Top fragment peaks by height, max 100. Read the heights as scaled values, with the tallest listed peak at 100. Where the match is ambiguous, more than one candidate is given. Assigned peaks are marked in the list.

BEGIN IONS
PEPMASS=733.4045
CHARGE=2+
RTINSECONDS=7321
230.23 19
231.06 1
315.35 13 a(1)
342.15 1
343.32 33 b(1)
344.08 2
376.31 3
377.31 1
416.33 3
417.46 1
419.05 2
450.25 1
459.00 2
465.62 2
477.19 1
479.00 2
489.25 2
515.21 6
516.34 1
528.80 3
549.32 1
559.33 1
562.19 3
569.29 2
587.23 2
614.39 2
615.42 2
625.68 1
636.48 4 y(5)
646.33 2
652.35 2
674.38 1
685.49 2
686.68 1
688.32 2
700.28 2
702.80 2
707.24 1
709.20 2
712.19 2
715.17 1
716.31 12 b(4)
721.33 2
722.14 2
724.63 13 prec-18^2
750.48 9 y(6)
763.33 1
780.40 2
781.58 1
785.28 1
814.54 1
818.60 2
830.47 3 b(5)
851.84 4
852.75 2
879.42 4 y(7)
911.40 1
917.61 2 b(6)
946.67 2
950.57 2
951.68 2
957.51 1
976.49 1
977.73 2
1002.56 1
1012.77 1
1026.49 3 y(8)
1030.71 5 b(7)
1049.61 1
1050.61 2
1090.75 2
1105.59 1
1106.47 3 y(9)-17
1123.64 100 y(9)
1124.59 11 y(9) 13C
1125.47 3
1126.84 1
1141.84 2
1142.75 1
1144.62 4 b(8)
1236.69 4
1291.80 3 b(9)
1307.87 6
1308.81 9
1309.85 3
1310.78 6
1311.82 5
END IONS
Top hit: (+229.16)-LPFENSLNFR
Chance of being right: 0.99
Mass error: +1.1 ppm
Intensity explained: 57%
Backbone bonds with an ion: 9 of 9
Protein match: Uncharacterized protein (PAPYR_1154, A0ABQ8US92)
Location: 7-16
Species: Paratrimastix pyriformis
Order taken from the database: none

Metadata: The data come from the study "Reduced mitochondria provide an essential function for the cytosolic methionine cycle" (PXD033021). Organism of origin: Paratrimastix pyriformis. Experimental condition: material: cells; tmt channels: differential centrifugation subcellular fractions (LOPIT). The digesting enzyme was trypsin. Fragment spectra were generated by CID and measured on Orbitrap Fusion. Fragment tolerance: 0.5 m/z.